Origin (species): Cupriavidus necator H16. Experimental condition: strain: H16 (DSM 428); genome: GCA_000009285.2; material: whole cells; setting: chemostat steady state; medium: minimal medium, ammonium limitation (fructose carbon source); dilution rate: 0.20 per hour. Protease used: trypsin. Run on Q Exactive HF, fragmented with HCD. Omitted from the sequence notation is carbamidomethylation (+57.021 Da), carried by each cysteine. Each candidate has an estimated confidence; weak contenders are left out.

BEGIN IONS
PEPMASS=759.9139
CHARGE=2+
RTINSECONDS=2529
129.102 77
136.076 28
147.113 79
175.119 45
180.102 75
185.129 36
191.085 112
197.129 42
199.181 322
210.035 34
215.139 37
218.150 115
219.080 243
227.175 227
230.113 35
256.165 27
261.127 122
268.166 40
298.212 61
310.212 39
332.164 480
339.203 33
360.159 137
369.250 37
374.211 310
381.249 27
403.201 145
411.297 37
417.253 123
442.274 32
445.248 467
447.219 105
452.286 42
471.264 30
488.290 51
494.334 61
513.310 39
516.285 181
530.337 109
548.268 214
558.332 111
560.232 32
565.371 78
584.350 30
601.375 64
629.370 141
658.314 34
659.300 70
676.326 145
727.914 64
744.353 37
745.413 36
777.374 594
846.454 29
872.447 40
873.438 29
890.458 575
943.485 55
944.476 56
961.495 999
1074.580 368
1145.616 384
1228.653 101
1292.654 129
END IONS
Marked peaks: [(147.113, "y(1) +K"), (218.150, "y(2) +A"), (447.219, "y(4) +ND"), (548.268, "y(5) +T"), (676.326, "y(6) +Q"), (777.374, "y(7) +T"), (890.458, "y(8) +L"), (961.495, "y(9) +A"), (1074.580, "y(10) +L"), (1145.616, "y(11) +A"), (1292.654, "y(12) +M(+15.99)"), (227.175, "b(2) +IL"), (374.211, "b(3) +M(+15.99)"), (445.248, "b(4) +A"), (558.332, "b(5) +L"), (629.370, "b(6) +A"), (129.102, "y(1)-H2O"), (658.314, "y(6)-H2O"), (659.300, "y(6)-NH3"), (872.447, "y(8)-H2O"), (873.438, "y(8)-NH3"), (943.485, "y(9)-H2O"), (944.476, "y(9)-NH3"), (1228.653, "y(12)-CH4SO"), (310.212, "b(3)-CH4SO"), (381.249, "b(4)-CH4SO"), (494.334, "b(5)-CH4SO"), (565.371, "b(6)-CH4SO"), (199.181, "a(2)"), (417.253, "a(4)"), (530.337, "a(5)"), (601.375, "a(6)"), (727.914, "precursor-CH4SO²⁺"), (185.129, "AL internal"), (191.085, "M(+15.99)A-CO internal"), (197.129, "LT-H2O internal"), (215.139, "LT internal"), (219.080, "M(+15.99)A internal"), (230.113, "TQ internal"), (256.165, "ALA internal"), (261.127, "LM(+15.99) internal"), (298.212, "LAL internal"), (332.164, "LM(+15.99)A internal"), (369.250, "ALAL internal"), (403.201, "M(+15.99)ALA internal")]
Matches:
1. ILM(+15.99)ALALTQTNDAK (99%)
Formula: C65H115N17O22S | Theoretical neutral mass: 1517.8123 Da | Precursor mass error: +0.6 ppm | Source protein: Asparaginase (ansA, Q0KAG0) | Location: 352-365 | Measured neutral mass: 1517.813 Da